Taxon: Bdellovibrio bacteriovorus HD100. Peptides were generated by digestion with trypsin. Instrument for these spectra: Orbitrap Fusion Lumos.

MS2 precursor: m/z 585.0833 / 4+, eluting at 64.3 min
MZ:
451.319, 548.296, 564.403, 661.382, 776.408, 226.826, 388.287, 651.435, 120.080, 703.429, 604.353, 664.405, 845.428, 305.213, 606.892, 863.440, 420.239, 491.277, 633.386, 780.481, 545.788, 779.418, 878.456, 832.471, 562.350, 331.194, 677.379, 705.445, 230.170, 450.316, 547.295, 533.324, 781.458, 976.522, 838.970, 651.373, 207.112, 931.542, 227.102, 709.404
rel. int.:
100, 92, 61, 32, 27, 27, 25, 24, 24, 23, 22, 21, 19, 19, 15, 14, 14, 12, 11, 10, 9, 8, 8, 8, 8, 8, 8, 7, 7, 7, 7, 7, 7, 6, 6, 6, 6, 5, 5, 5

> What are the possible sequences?
* [TMTpro]-DAGIDSFDK[TMTpro]ESIK[TMTpro]	0.99

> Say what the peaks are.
[(120.080, "imm. F"), (305.213, "whole tag"), (420.239, "b1"), (451.319, "y1"), (491.277, "b2"), (548.296, "b3"), (562.350, "int K[TMTpro]E"), (564.403, "y2"), (606.892, "y5²⁺"), (633.386, "a4"), (651.435, "y3"), (661.382, "b4"), (664.405, "y6²⁺"), (677.379, "int DK[TMTpro]E"), (776.408, "b5"), (779.418, "b9²⁺"), (780.481, "y4"), (781.458, "y8²⁺"), (838.970, "y9²⁺"), (845.428, "b6-H2O"), (863.440, "b6"), (878.456, "b11-H2O²⁺")]

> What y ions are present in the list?
y1, y2, y3, y4, y5, y6, y8 and y9.

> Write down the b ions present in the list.
b1, b2, b3, b4, b5, b6 and b9.